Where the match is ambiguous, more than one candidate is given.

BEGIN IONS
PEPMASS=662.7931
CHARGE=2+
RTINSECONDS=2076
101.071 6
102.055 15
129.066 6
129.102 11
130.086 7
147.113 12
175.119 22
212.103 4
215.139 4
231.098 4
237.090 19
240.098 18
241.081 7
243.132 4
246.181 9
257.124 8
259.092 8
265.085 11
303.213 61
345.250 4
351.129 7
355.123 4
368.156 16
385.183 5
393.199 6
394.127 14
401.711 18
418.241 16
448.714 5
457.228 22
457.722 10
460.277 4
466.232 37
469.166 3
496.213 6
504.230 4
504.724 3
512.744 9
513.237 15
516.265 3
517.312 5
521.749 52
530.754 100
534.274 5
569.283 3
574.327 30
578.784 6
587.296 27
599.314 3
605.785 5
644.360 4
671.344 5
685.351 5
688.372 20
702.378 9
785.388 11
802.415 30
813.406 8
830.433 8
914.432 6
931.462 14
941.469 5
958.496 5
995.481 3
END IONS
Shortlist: {"C[+47.9847]LEENNGVDKR": "favoured, 80%", "C[+47.9847]IEENNGVDKR": "outside chance, 10%"}
Leucine and isoleucine cannot be told apart here.
Marked peaks under the best match:
m/z 102.055: immonium E
m/z 175.119: y(1)
m/z 215.139: int LE-CO
m/z 231.098: int EE-CO
m/z 237.090: a(2)
m/z 241.081: int EE-H2O
m/z 243.132: int LE
m/z 259.092: int EE
m/z 265.085: b(2)
m/z 303.213: y(2)
m/z 385.183: int NNGV
m/z 393.199: y(7)-NH3++
m/z 394.127: b(3)
m/z 401.711: y(7)++
m/z 418.241: y(3)
m/z 457.228: y(8)-H2O++
m/z 457.722: y(8)-NH3++
m/z 466.232: y(8)++
m/z 517.312: y(4)
m/z 521.749: y(9)-H2O++
m/z 530.754: y(9)++
m/z 574.327: y(5)
m/z 578.784: y(10)-NH3++
m/z 587.296: y(10)++
m/z 671.344: y(6)-NH3
m/z 688.372: y(6)
m/z 785.388: y(7)-NH3
m/z 802.415: y(7)
m/z 914.432: y(8)-NH3
m/z 931.462: y(8)

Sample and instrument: Species sampled: Mus musculus. The sample: genotype: wild type; material: forebrain; extract: integral membrane fraction (carbonate-extracted); time: adult. The protein sample was treated with trypsin for digestion.